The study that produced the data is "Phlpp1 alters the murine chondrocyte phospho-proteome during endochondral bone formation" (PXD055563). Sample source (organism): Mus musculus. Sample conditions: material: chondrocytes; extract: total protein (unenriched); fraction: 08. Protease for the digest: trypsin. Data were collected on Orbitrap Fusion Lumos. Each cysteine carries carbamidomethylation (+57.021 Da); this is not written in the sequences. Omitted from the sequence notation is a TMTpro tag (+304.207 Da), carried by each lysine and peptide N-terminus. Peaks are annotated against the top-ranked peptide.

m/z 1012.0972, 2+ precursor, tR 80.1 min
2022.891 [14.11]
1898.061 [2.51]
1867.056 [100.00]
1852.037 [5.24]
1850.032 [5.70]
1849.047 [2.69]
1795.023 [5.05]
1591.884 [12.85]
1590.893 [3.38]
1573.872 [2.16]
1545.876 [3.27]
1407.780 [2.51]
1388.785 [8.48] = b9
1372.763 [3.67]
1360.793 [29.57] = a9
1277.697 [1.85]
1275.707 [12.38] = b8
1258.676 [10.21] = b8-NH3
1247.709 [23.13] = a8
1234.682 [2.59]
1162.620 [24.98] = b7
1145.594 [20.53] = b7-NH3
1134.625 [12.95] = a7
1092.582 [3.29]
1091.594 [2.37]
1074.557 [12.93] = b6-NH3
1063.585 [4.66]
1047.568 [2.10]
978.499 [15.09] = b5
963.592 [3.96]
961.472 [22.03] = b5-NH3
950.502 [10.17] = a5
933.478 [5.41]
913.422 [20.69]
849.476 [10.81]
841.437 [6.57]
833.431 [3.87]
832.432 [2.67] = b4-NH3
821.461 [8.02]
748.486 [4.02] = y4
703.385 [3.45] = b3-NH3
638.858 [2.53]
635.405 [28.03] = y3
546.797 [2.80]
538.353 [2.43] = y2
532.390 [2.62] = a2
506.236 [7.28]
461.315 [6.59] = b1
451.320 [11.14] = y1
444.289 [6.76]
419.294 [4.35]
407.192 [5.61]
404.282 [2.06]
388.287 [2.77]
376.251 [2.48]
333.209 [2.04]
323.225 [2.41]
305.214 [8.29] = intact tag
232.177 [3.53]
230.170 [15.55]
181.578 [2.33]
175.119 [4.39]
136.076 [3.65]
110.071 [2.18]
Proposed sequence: RVCEEIAIIPSK
Reliability: high
Runners-up: -
Mods: only the fixed ones | Calculated mass: 2022.1793 Da | Mass error: +0.3 ppm | Bonds covered: 7 of 11 | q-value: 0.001 | Protein's organism: Mus musculus | Stretches of unproven order: V2-E5, I6-A7